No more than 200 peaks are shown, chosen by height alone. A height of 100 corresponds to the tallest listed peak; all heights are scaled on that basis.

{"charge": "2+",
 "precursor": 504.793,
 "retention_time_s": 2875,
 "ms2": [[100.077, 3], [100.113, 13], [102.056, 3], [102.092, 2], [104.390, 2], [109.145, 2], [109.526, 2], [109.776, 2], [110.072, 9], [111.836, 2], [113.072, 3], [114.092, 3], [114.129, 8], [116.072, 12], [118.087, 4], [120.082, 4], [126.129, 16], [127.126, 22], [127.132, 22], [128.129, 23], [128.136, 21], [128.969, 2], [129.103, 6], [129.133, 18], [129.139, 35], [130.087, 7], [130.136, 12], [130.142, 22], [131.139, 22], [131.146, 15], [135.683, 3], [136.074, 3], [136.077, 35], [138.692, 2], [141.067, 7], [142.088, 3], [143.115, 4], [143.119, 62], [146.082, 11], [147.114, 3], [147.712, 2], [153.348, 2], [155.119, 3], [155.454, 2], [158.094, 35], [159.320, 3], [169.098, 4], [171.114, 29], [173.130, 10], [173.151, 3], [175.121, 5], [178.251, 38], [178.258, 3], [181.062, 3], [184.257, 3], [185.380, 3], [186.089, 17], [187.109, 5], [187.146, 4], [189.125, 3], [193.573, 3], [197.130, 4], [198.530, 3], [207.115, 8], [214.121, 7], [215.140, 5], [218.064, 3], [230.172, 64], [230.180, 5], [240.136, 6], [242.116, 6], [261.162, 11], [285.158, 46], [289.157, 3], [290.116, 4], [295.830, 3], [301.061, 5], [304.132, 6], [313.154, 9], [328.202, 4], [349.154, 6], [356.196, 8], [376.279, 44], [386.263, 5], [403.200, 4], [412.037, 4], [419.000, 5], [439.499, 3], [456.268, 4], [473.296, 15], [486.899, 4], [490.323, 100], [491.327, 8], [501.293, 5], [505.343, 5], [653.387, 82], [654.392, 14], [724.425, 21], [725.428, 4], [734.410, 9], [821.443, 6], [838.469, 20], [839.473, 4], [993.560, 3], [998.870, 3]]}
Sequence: AVNAYNK[+229.1629]
Reliability: strong
Modifications: a TMT 6/10/11-plex tag on K7
Theoretical neutral mass: 1007.5603 Da
Bond coverage: 5 of 6
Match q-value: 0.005
Protein: Extracellular ligand-binding receptor (Dhaf_4926, B8G0I4)
Observed mass: 1007.571 Da
Order taken from the database: A1-V2
Fragment matches: 376.279 is y1; 490.323 is y2; 653.387 is y3; 724.425 is y4; 838.469 is y5; 171.114 is b2; 285.158 is b3; 356.196 is b4; 473.296 is y2-NH3; 821.443 is y5-NH3; 143.119 is a2; 328.202 is a4; 158.094 is int NA-CO; 186.089 is int NA; 214.121 is int VN; 349.154 is int NAY; 136.077 is immonium Y; 230.172 is cleaved tag; 126.129 is tag reporter; 127.126 is tag reporter; 127.132 is tag reporter; 128.129 is tag reporter; 128.136 is tag reporter; 129.133 is tag reporter; 129.139 is tag reporter; 130.136 is tag reporter; 130.142 is tag reporter; 131.139 is tag reporter; 131.146 is tag reporter; 491.327 is y2 iso1; 654.392 is y3 iso1; 725.428 is y4 iso1; 839.473 is y5 iso1

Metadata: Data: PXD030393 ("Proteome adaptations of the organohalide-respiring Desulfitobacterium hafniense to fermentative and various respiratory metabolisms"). The origin of the sample is Desulfitobacterium hafniense DCB-2. Sample details: strain: DCB-2; material: cells; extract: OFF-Gel peptide fraction; fraction: 11. Protein cleavage by trypsin. The instrument in this experiment was Orbitrap Fusion Lumos; ions were fragmented by HCD.